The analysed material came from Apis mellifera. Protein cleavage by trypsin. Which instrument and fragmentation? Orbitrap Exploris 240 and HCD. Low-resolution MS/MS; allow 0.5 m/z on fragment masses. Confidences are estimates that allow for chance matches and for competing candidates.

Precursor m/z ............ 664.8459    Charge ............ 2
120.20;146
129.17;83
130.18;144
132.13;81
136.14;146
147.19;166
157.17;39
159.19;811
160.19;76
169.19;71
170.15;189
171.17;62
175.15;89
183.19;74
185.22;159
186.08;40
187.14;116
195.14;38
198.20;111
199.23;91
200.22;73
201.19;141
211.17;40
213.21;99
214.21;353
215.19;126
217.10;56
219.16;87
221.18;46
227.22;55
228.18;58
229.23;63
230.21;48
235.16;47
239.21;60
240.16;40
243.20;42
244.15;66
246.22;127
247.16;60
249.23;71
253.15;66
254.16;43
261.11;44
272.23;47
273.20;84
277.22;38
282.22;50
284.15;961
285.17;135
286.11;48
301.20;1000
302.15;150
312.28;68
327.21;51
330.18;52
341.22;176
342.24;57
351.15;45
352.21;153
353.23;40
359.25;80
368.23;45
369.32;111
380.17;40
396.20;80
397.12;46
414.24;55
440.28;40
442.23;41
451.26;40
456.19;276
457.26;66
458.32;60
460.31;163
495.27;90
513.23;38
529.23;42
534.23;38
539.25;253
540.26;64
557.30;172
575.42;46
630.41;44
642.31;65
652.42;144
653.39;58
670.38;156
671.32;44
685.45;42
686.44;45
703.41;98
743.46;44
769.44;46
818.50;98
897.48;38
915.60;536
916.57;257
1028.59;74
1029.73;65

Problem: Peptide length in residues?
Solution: It has 11 residues.

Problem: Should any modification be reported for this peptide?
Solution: None to report.

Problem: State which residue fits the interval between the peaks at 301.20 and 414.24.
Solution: The difference is 113.04, which corresponds to leucine or isoleucine (L/I), residue mass 113.08.

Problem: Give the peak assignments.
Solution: 129.17 y(1)-H2O, 130.18 y(1)-NH3, 147.19 y(1), 228.18 y(2)-H2O, 229.23 y(2)-NH3, 246.22 y(2), 273.20 a(2), 284.15 b(2)-NH3, 301.20 b(2), 341.22 y(3)-H2O, 352.21 y(6)++, 359.25 y(3), 396.20 b(3)-H2O, 414.24 b(3), 460.31 y(4), 575.42 y(5), 685.45 y(6)-H2O, 686.44 y(6)-NH3, 703.41 y(6), 818.50 y(7), 897.48 y(8)-H2O, 915.60 y(8), 916.57 y(8) isotope, 1028.59 y(9)

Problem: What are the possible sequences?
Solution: WNIPDQDTIVK, secure

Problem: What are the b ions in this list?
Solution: b2 and b3.

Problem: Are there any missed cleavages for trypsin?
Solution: Count: 0.

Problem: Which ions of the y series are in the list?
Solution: y1, y2, y3, y4, y5, y6, y7, y8 and y9.